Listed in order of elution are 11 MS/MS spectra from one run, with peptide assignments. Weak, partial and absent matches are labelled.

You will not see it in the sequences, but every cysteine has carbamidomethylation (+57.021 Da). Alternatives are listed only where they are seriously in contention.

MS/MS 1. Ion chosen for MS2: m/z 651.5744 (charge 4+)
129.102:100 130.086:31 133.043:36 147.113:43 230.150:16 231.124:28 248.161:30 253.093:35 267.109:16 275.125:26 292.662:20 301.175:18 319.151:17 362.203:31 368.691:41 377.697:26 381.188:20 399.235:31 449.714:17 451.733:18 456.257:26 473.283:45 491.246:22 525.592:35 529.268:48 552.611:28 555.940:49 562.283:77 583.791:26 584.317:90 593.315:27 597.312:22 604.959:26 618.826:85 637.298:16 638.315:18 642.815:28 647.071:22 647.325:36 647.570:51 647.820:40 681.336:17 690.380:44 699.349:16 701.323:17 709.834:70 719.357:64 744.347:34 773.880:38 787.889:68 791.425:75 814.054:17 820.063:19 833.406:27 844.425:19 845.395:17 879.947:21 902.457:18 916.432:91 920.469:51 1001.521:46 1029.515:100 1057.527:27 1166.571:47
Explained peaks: [(147.11, "y1 +K"), (248.16, "y2 +T"), (362.20, "y3 +N"), (491.25, "y4 +E"), (562.28, "y5 +A"), (690.38, "y6 +K"), (791.43, "y7 +T"), (920.47, "y8 +E"), (1057.53, "y9 +H"), (529.27, "y9^2"), (593.32, "y10^2 +K"), (719.36, "y12^2 +HD"), (787.89, "y13^2 +H"), (525.59, "y13^3"), (844.43, "y14^2 +L"), (879.95, "y15^2 +A"), (399.24, "b3 +RLE"), (456.26, "b4 +G"), (584.32, "b5 +Q"), (292.66, "b5^2"), (744.35, "b6 +C"), (845.40, "b7 +T"), (916.43, "b8 +A"), (1029.52, "b9 +L"), (1166.57, "b10 +H"), (583.79, "b10^2"), (709.83, "b12^2 +HD"), (773.88, "b13^2 +K"), (604.96, "b15^3 +HE"), (681.34, "b17^3 +TK"), (129.10, "y1-H2O"), (130.09, "y1-NH3"), (230.15, "y2-H2O"), (902.46, "y8-H2O"), (451.73, "y8-H2O^2"), (449.71, "b8-H2O^2"), (701.32, "b12-NH3^2"), (833.41, "b14-H2O^2"), (1001.52, "a9"), (647.07, "precursor-H2O^4"), (253.09, "internal HD"), (267.11, "internal HE"), (275.13, "internal HH"), (381.19, "internal HDK"), (133.04, "C(cam) immonium"), (647.33, "precursor-H2O^4 13C")]
Likeliest peptide: RLEGQCTALHHDKHETKAENTK [99%]

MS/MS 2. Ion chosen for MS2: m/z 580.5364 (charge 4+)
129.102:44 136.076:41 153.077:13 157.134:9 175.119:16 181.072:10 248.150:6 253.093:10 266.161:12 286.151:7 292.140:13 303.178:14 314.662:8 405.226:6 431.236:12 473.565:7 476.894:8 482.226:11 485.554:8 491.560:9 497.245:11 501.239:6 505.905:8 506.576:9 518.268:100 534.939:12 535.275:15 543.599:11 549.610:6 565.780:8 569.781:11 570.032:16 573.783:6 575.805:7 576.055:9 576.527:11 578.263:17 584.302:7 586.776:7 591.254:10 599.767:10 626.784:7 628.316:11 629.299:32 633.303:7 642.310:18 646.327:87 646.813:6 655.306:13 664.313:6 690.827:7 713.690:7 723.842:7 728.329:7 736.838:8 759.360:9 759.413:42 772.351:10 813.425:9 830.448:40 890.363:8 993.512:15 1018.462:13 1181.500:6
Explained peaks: [(175.12, "y1 +R"), (303.18, "y2 +Q"), (431.24, "y3 +Q"), (518.27, "y4 +S"), (646.33, "y5 +Q"), (759.41, "y6 +L"), (830.45, "y7 +A"), (993.51, "y8 +Y"), (633.30, "y15^3"), (713.69, "y17^3 +KI"), (181.07, "b1 +(carb)-H"), (599.77, "b9^2"), (286.15, "y2-NH3"), (501.24, "y4-NH3"), (628.32, "y5-H2O"), (629.30, "y5-NH3"), (314.66, "y5-H2O^2"), (813.43, "y7-NH3"), (292.14, "b2-NH3"), (405.23, "b3-NH3"), (1181.50, "b9-NH3"), (591.25, "b9-NH3^2"), (655.31, "b10-NH3^2"), (736.84, "b11-NH3^2"), (772.35, "b12-NH3^2"), (153.08, "a1"), (136.08, "Y immonium")]
Likeliest peptide: (carb)-HKISREECDKYALQSQQR [99%]

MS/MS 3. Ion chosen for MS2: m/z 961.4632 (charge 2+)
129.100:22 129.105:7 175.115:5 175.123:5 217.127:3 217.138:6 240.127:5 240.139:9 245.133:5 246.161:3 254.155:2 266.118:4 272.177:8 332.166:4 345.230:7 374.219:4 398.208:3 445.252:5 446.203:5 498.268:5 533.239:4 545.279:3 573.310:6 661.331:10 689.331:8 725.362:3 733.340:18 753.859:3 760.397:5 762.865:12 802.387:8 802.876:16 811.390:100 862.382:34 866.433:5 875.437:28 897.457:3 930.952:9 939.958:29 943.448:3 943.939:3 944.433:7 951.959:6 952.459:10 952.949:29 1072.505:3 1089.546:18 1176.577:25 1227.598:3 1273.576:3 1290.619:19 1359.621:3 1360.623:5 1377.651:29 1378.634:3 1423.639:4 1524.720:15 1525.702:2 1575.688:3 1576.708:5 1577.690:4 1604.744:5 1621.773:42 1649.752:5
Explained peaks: [(445.25, "y4"), (573.31, "y5 +Q"), (733.34, "y6 +C"), (862.38, "y7 +E"), (1089.55, "y9 +KV"), (1176.58, "y10 +S"), (1290.62, "y11 +N"), (1377.65, "y12 +S"), (689.33, "y12^2"), (1524.72, "y13 +F"), (762.87, "y13^2"), (1621.77, "y14 +P"), (811.39, "y14^2"), (875.44, "y15^2 +K"), (398.21, "b3 +(carb)-EKP"), (1360.62, "y12-NH3"), (753.86, "y13-H2O^2"), (1604.74, "y14-NH3"), (802.39, "y14-H2O^2"), (802.88, "y14-NH3^2"), (866.43, "y15-H2O^2"), (952.46, "precursor-H2O^2"), (952.95, "precursor-NH3^2"), (446.20, "internal PFSN"), (533.24, "internal PFSNS"), (661.33, "internal PFSNSK")]
Likeliest peptide: (carb)-EKPFSNSKVECQAQAR [99%]

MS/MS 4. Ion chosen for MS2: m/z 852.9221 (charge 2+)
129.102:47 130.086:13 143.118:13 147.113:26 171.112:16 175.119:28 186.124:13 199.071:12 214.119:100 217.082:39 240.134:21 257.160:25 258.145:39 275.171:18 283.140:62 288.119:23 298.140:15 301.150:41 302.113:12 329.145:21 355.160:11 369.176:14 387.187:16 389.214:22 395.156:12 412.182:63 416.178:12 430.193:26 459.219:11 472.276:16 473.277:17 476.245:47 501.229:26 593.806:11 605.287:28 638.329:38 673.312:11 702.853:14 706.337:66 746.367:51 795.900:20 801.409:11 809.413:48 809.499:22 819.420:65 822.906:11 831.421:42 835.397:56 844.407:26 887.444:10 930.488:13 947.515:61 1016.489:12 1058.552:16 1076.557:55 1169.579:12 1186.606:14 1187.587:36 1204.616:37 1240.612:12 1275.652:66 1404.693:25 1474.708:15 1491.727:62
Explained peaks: [(147.11, "y1 +K"), (275.17, "y2 +Q"), (389.21, "y3 +N"), (476.25, "y4 +S"), (605.29, "y5 +E"), (706.34, "y6 +T"), (819.42, "y7 +L"), (947.52, "y8 +K"), (1076.56, "y9 +E"), (1204.62, "y10 +Q"), (1275.65, "y11 +A"), (638.33, "y11^2"), (1404.69, "y12 +E"), (702.85, "y12^2"), (1491.73, "y13 +S"), (746.37, "y13^2"), (795.90, "y14^2 +V"), (214.12, "b2 +(carb)-AV"), (301.15, "b3 +S"), (430.19, "b4 +E"), (501.23, "b5 +A"), (129.10, "y1-H2O"), (130.09, "y1-NH3"), (257.16, "y2-H2O"), (258.15, "y2-NH3"), (459.22, "y4-NH3"), (801.41, "y7-H2O"), (930.49, "y8-NH3"), (1058.55, "y9-H2O"), (1186.61, "y10-H2O"), (1187.59, "y10-NH3"), (593.81, "y10-H2O^2"), (1474.71, "y13-NH3"), (283.14, "b3-H2O"), (412.18, "b4-H2O"), (186.12, "a2"), (844.41, "precursor-NH3^2"), (199.07, "internal SE-H2O"), (217.08, "internal SE"), (288.12, "internal SEA"), (329.15, "internal EAQ"), (387.19, "internal VSEA"), (416.18, "internal SEAQ"), (472.28, "internal EKLT")]
Likeliest peptide: (carb)-AVSEAQEKLTESNQK [99%]

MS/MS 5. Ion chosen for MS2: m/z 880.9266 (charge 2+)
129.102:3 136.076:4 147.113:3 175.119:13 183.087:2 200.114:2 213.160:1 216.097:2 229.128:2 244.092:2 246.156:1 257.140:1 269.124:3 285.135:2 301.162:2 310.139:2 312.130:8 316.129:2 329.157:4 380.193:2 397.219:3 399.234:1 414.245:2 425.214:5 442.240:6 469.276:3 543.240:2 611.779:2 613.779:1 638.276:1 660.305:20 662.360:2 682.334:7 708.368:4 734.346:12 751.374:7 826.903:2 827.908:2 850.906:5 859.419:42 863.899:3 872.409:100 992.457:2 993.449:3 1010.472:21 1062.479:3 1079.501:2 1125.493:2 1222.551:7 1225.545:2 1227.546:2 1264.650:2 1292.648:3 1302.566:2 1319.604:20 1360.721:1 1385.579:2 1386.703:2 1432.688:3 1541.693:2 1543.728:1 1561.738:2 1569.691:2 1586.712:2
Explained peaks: [(175.12, "y1 +R"), (246.16, "y2 +A"), (682.33, "y5 +YCI"), (1010.47, "y8 +QAE"), (1125.49, "y9 +D"), (1222.55, "y10 +P"), (611.78, "y10^2"), (1319.60, "y11 +P"), (660.31, "y11^2"), (1432.69, "y12 +L"), (1561.74, "y13 +E"), (200.11, "b1 +(carb)-R"), (329.16, "b2 +E"), (442.24, "b3 +L"), (751.37, "b6 +PPD"), (1079.50, "b9 +QAE"), (1586.71, "b13"), (229.13, "y2-NH3"), (992.46, "y8-H2O"), (993.45, "y8-NH3"), (1302.57, "y11-NH3"), (1543.73, "y13-H2O"), (312.13, "b2-NH3"), (425.21, "b3-NH3"), (734.35, "b6-NH3"), (1062.48, "b9-NH3"), (1225.55, "b10-NH3"), (1385.58, "b11-NH3"), (1569.69, "b13-NH3"), (301.16, "a2"), (414.25, "a3"), (872.41, "precursor-NH3^2"), (216.10, "internal DQ-CO"), (244.09, "internal DQ"), (310.14, "internal PPD"), (638.28, "internal PPDQAE"), (136.08, "Y immonium")]
Likeliest peptide: (carb)-RELPPDQAEYCIAR [99%]

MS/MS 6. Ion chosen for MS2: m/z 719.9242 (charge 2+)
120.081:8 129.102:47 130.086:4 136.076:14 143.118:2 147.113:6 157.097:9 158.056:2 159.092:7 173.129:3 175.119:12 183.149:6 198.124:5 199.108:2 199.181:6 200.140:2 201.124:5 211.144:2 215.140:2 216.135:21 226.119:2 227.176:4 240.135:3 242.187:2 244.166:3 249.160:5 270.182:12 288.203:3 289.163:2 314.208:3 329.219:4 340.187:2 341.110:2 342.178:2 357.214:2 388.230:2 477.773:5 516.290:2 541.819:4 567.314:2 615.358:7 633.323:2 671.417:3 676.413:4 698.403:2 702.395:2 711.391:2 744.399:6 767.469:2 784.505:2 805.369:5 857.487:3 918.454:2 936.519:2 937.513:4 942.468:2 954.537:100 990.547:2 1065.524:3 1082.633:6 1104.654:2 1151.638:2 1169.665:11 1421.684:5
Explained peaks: [(175.12, "y1 +R"), (289.16, "y3 +GG"), (388.23, "y4 +V"), (516.29, "y5 +Q"), (615.36, "y6 +V"), (744.40, "y7 +E"), (857.49, "y8 +I"), (954.54, "y9 +P"), (477.77, "y9^2"), (1082.63, "y10 +K"), (541.82, "y10^2"), (1169.67, "y11 +S"), (157.10, "b1 +(carb)-I"), (270.18, "b2 +L"), (357.21, "b3 +S"), (936.52, "y9-H2O"), (937.51, "y9-NH3"), (129.10, "a1"), (242.19, "a2"), (329.22, "a3"), (173.13, "internal LS-CO"), (183.15, "internal PI-CO"), (198.12, "internal SK-H2O"), (201.12, "internal LS"), (211.14, "internal PI"), (216.14, "internal SK"), (340.19, "internal PIE"), (342.18, "internal QVGG"), (567.31, "internal PIEVQ")]
Likeliest peptide: (carb)-ILSKPIEVQVGGR [99%]

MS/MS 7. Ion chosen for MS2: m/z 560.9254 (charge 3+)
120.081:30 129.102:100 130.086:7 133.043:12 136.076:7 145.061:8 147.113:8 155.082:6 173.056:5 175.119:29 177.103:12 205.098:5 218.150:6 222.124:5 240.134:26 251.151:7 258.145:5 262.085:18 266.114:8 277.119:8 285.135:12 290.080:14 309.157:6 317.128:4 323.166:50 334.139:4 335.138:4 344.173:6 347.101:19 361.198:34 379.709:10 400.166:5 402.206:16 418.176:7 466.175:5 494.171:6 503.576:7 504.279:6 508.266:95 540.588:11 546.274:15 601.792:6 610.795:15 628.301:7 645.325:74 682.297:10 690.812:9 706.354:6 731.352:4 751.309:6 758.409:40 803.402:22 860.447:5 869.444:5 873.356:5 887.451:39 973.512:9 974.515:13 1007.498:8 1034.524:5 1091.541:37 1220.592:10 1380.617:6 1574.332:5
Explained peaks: [(175.12, "y1 +R"), (361.20, "y2 +W"), (508.27, "y3 +F"), (645.33, "y4 +H"), (323.17, "y4^2"), (758.41, "y5 +L"), (379.71, "y5^2"), (887.45, "y6 +E"), (1034.52, "y7 +F"), (1091.54, "y8 +G"), (546.27, "y8^2"), (1220.59, "y9 +E"), (610.80, "y9^2"), (1380.62, "y10 +C"), (690.81, "y10^2"), (503.58, "y11^3 +K"), (173.06, "b1 +(carb)-E"), (344.17, "y2-NH3"), (628.30, "y4-NH3"), (869.44, "y6-H2O"), (601.79, "y9-H2O^2"), (682.30, "y10-NH3^2"), (145.06, "a1"), (177.10, "internal GF-CO"), (205.10, "internal GF"), (251.15, "internal LH"), (262.09, "internal CE-CO"), (277.12, "internal FE"), (285.14, "internal HF"), (290.08, "internal CE"), (334.14, "internal EGF"), (347.10, "internal CEG"), (400.17, "internal KCE-H2O"), (418.18, "internal KCE"), (494.17, "internal CEGF"), (120.08, "F immonium"), (133.04, "C(cam) immonium")]
Likeliest peptide: (carb)-EKCEGFELHFWR [99%]

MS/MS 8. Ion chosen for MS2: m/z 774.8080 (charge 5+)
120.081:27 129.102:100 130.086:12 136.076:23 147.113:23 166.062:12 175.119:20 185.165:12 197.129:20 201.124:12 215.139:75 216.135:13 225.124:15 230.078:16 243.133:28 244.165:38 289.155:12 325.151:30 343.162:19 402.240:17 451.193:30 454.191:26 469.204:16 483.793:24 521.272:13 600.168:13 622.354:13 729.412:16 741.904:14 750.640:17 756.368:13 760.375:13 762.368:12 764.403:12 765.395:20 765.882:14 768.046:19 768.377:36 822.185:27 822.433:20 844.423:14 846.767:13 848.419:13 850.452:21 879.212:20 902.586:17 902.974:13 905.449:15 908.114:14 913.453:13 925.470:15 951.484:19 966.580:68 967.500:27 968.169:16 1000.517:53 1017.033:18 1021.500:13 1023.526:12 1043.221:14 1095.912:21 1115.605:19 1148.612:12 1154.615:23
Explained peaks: [(147.11, "y1 +K"), (1115.61, "y9"), (622.35, "y10^2 +K"), (902.97, "y15^2"), (967.50, "y16^2 +E"), (1017.03, "y17^2 +V"), (1154.62, "y19^2 +FK"), (968.17, "y24^3"), (1000.52, "y25^3 +P"), (1043.22, "y26^3 +K"), (1095.91, "y28^3 +AS"), (243.13, "b2 +EL"), (129.10, "y1-H2O"), (130.09, "y1-NH3"), (225.12, "b2-H2O"), (454.19, "b4-H2O"), (951.48, "b9-NH3"), (215.14, "a2"), (343.16, "internal LND"), (120.08, "F immonium")]
Likeliest peptide: ELNDIASKPSQEHIFKVEDFDALKDIQNQLKEK [90%]

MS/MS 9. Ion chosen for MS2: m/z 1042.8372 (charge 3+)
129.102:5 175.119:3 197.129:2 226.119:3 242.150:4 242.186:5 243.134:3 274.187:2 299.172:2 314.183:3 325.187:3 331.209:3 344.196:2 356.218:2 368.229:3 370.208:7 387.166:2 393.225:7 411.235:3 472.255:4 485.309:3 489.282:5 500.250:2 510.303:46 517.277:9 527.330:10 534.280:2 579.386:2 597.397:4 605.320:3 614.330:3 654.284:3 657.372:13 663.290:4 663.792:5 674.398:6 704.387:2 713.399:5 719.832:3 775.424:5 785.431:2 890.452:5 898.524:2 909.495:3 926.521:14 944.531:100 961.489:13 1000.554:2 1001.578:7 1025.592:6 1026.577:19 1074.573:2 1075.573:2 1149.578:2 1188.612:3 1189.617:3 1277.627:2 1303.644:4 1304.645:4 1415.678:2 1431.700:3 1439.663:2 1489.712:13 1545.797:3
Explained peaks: [(175.12, "y1 +R"), (534.28, "y4 +CAK"), (605.32, "y5 +A"), (704.39, "y6 +V"), (775.42, "y7 +A"), (890.45, "y8 +D"), (961.49, "y9 +A"), (1074.57, "y10 +I"), (1188.61, "y11 +N"), (1303.64, "y12 +D"), (1431.70, "y13 +Q"), (1075.57, "y10 13C"), (1189.62, "y11 13C"), (1304.65, "y12 13C")]
Likeliest peptide: (carb)-TPGAVNACHLSCSALLQDNIADAVACAKR [90%]

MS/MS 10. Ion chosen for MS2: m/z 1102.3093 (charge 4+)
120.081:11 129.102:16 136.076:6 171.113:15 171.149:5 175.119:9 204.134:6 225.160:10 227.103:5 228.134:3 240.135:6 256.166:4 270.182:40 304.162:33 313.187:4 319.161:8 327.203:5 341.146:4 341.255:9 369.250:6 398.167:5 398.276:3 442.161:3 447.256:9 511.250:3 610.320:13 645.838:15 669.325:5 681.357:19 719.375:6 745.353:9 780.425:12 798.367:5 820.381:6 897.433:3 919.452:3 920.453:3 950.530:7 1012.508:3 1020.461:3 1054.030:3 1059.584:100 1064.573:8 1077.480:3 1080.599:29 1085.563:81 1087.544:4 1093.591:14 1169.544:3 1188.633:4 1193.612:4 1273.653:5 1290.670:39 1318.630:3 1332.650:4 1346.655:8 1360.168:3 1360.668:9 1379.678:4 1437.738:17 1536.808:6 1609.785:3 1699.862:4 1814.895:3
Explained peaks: [(204.13, "y2 +GK"), (319.16, "y3 +D"), (447.26, "y4 +K"), (610.32, "y5 +Y"), (681.36, "y6 +A"), (780.43, "y7 +V"), (950.53, "y9 +GL"), (1064.57, "y10 +N"), (1193.61, "y11 +E"), (1290.67, "y12 +P"), (645.84, "y12^2"), (1437.74, "y13 +F"), (719.38, "y13^2"), (1536.81, "y14 +V"), (1699.86, "y15 +Y"), (1814.90, "y16 +D"), (1360.17, "y24^2"), (171.11, "b2 +IG"), (270.18, "b3 +V"), (369.25, "b4 +V"), (1188.63, "b12"), (129.10, "y1-H2O"), (1273.65, "y12-NH3"), (341.26, "a4"), (256.17, "internal GVV"), (313.19, "internal GVVG"), (341.15, "internal PEN"), (398.17, "internal PENG"), (442.16, "internal YDY"), (511.25, "internal PENGL"), (120.08, "F immonium"), (136.08, "Y immonium"), (1360.67, "y24^2 13C")]
Likeliest peptide: IGVVGGSDFEKVQEQLGNDVVEKYDYVFPENGLVAYKDGK at M+1 [70%]; IGVVGGSDFEKVQEQLGN(deam)DVVEKYDYVFPENGLVAYKDGK [5%]; IGVVGGSDFEKVQ(deam)EQLGNDVVEKYDYVFPENGLVAYKDGK [5%]; IGVVGGSDFEKVQEQ(deam)LGNDVVEKYDYVFPENGLVAYKDGK [5%]

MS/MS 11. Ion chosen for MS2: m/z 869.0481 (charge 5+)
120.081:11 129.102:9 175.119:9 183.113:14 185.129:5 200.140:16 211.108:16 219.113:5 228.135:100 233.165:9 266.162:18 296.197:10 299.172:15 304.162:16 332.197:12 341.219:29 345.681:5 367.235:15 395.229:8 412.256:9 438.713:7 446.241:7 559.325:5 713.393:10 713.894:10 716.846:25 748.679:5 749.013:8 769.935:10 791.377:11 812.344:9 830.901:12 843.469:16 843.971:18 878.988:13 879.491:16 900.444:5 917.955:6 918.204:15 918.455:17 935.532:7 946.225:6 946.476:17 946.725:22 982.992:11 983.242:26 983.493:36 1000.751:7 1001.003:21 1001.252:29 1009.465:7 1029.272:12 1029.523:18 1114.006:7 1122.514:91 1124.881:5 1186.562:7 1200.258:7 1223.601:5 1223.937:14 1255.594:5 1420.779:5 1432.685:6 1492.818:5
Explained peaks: [(175.12, "y1 +R"), (304.16, "y2 +E"), (345.68, "y5^2 +TRE"), (438.71, "y7^2 +GE"), (1432.69, "y12"), (716.85, "y12^2"), (830.90, "y14^2 +ID"), (1009.47, "y17^2 +NQD"), (1122.51, "y19^2 +PE"), (748.68, "y19^3"), (1186.56, "y20^2 +K"), (791.38, "y20^3"), (1223.60, "y31^3"), (228.14, "b2 +LN"), (341.22, "b3 +L"), (412.26, "b4 +A"), (559.33, "b5 +F"), (1114.01, "y19-NH3^2"), (211.11, "b2-NH3"), (395.23, "b4-NH3"), (200.14, "a2"), (185.13, "internal LA"), (219.11, "internal AF"), (266.16, "internal HK"), (299.17, "internal NLA"), (332.20, "internal LAF"), (446.24, "internal NLAF"), (120.08, "F immonium"), (749.01, "y19^3 13C"), (1223.94, "y31^3 13C")]
Likeliest peptide: LNLAFIANLFNRYPALHKPENQDIDWGALEGETREER at M+1 [85%]

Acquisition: The sample derives from Homo sapiens. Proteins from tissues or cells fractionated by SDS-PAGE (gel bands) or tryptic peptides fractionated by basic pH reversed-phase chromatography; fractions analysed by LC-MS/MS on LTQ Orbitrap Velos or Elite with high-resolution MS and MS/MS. Sample conditions: clinical group: histologically normal; time: adult; material: natural killer cells; extract: basic reversed-phase peptide fractionation; method: basic reversed-phase fractionation, LTQ Orbitrap Elite; fraction: 16. enzyme=trypsin. Fragmentation mode: HCD.